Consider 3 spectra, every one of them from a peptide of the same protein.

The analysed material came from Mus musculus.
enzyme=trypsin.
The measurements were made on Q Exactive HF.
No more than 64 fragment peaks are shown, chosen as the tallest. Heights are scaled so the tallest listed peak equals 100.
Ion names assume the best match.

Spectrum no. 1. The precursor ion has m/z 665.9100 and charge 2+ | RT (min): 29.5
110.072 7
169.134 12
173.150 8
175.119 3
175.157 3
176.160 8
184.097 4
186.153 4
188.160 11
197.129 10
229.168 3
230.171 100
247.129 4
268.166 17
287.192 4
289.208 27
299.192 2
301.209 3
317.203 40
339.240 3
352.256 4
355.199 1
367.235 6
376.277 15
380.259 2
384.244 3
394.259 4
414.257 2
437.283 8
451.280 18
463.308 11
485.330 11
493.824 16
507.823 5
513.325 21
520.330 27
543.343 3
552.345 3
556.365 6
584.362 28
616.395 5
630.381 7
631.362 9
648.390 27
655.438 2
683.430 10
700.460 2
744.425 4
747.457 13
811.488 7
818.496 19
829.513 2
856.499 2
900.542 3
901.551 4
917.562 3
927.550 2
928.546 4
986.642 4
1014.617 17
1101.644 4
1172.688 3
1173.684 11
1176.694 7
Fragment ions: y1 at 376.28 | y2 at 463.31 | y3 at 520.33 | y4 at 648.39 | y5 at 747.46 | y6 at 818.50 | y7 at 917.56 | y8 at 1014.62 | b1 at 317.20 | b2 at 414.26 | b3 at 513.33 | b4 at 584.36 | b5 at 683.43 | b6 at 811.49 | y4-H2O at 630.38 | y4-NH3 at 631.36 | y7-NH3 at 900.54 | a1 at 289.21 | a3 at 485.33 | a4 at 556.37 | a5 at 655.44 | int(PV-CO) at 169.13 | int(PV) at 197.13 | int(PVA) at 268.17 | int(PVAV) at 367.24 | tag ion at 230.17
Top hit: [+229.1629]-SPVAVQGSK[+229.1629] (confidence 99%)

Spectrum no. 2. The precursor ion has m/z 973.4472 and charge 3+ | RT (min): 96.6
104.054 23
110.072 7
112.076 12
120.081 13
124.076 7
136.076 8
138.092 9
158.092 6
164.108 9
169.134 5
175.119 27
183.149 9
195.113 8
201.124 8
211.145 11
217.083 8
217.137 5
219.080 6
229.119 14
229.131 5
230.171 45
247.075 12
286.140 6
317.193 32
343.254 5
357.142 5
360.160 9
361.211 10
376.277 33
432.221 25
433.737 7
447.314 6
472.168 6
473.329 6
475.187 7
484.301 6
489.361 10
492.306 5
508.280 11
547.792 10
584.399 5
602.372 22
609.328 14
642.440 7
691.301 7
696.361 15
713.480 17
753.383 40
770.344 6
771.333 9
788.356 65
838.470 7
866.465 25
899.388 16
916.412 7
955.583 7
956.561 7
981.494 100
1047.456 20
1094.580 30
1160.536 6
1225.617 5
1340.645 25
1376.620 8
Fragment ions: y1 at 175.12 | y3 at 317.19 | y4 at 432.22 | y7 at 691.30 | y8 at 788.36 | y9 at 916.41 | y10 at 1047.46 | y11 at 1160.54 | y13 at 1376.62 | b1 at 361.21 | b2 at 508.28 | b3 at 609.33 | b4 at 696.36 | b5 at 753.38 | b6 at 866.47 | b7 at 981.49 | b8 at 1094.58 | b9 at 1225.62 | b10 at 1340.65 | y1-NH3 at 158.09 | y2-NH3 at 229.13 | y8-H2O at 770.34 | y8-NH3 at 771.33 | y9-NH3 at 899.39 | a6 at 838.47 | int(ID-CO) at 201.12 | int(SE) at 217.08 | int(MD-CO) at 219.08 | int(ID) at 229.12 | int(MD) at 247.08 | int(GID) at 286.14 | int(PSGD) at 357.14 | int(DLM) at 360.16 | int(PSGDD) at 472.17 | int(DLMD) at 475.19 | imm M at 104.05 | imm F at 120.08 | tag ion at 230.17
Top hit: [+229.1629]-MFTSGIDLMDMASELMQPSGDDAAR (confidence 99%)

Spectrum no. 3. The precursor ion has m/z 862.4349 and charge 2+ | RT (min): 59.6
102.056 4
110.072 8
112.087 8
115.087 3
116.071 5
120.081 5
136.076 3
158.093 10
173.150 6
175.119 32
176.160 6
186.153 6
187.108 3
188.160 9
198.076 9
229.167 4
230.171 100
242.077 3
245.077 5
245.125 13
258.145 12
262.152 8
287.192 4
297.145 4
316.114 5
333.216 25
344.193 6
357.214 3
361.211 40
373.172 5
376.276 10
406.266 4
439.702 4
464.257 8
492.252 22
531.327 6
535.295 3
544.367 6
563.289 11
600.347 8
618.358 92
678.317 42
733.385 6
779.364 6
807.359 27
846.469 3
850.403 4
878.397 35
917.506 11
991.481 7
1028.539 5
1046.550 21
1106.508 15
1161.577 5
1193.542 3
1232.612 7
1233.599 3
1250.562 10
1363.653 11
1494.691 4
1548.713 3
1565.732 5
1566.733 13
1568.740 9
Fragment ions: y1 at 175.12 | y2 at 262.15 | y5 at 531.33 | y6 at 618.36 | y7 at 733.39 | y8 at 846.47 | y9 at 917.51 | y10 at 1046.55 | y11 at 1161.58 | y12 at 1232.61 | b1 at 361.21 | b2 at 492.25 | b3 at 563.29 | b4 at 678.32 | b5 at 807.36 | b6 at 878.40 | b7 at 991.48 | b8 at 1106.51 | b9 at 1193.54 | b10 at 1250.56 | b11 at 1363.65 | y1-NH3 at 158.09 | y2-NH3 at 245.13 | y3-NH3 at 344.19 | y6-H2O at 600.35 | y10-H2O at 1028.54 | a1 at 333.22 | a2 at 464.26 | a3 at 535.30 | a5 at 779.36 | a6 at 850.40 | int(VS) at 187.11 | int(DE) at 245.08 | int(SGL) at 258.15 | int(ADE) at 316.11 | int(SGLV) at 357.21 | int(LDSG) at 373.17 | imm E at 102.06 | imm R-NH3 at 112.09 | tag ion at 230.17
Top hit: [+229.1629]-MMADEALDSGLVSR (confidence 99%)

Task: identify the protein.
Delta(3,5)-Delta(2,4)-dienoyl-CoA isomerase, mitochondrial (Ech1, O35459).

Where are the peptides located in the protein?
MFTSGIDLMDMASELMQPSGDDAAR (112-136), MMADEALDSGLVSR (231-244), SPVAVQGSK (267-275).

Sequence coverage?
The peptides cover 48 of the 327 residues, i.e. 15%.